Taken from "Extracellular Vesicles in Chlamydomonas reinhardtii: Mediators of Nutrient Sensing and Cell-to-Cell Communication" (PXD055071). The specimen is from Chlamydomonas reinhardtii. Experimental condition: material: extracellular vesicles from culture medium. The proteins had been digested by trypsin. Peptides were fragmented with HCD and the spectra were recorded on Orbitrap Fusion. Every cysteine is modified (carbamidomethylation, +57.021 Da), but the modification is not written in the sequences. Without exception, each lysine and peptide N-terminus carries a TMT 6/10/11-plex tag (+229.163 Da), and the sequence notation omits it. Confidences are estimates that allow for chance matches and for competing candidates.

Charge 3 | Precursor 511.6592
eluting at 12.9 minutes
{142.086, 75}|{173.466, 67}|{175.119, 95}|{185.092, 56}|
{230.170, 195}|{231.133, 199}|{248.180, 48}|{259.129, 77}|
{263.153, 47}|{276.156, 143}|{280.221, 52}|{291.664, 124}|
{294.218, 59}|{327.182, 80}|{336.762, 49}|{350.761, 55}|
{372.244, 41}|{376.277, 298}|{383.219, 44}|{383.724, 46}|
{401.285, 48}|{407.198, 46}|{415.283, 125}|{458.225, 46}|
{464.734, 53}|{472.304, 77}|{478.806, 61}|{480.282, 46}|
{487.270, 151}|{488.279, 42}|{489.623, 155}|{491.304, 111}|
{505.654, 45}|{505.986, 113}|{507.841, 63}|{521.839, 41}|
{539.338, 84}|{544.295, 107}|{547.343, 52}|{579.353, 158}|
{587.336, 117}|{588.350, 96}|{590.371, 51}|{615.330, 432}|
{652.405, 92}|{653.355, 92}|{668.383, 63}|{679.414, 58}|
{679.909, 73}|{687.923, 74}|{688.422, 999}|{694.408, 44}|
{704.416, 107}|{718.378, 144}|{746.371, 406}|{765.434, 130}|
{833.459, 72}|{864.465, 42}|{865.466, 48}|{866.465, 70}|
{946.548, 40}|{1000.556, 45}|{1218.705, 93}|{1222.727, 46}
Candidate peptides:
1. KIENVDK, 99%
Calculated mass: 1531.9542 Da; Precursor error: +1.0 ppm; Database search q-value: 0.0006; Protein match: Uncharacterized protein (CHLRE_06g282200v5, A0A2K3DPR9); Taxon: Chlamydomonas reinhardtii; Termini: one end was not made by the enzyme
Matched peaks: y1 at 376.277 | y2 at 491.304 | y3 at 590.371 | y4 at 704.416 | y5 at 833.459 | y6 at 946.548 | b1²⁺ at 294.218 | b2²⁺ at 350.761 | b3²⁺ at 415.283 | b4²⁺ at 472.304 | b5²⁺ at 521.839 | b6²⁺ at 579.353 | precursor-H2O³⁺ at 505.654 | precursor-NH3³⁺ at 505.986 | whole tag at 230.170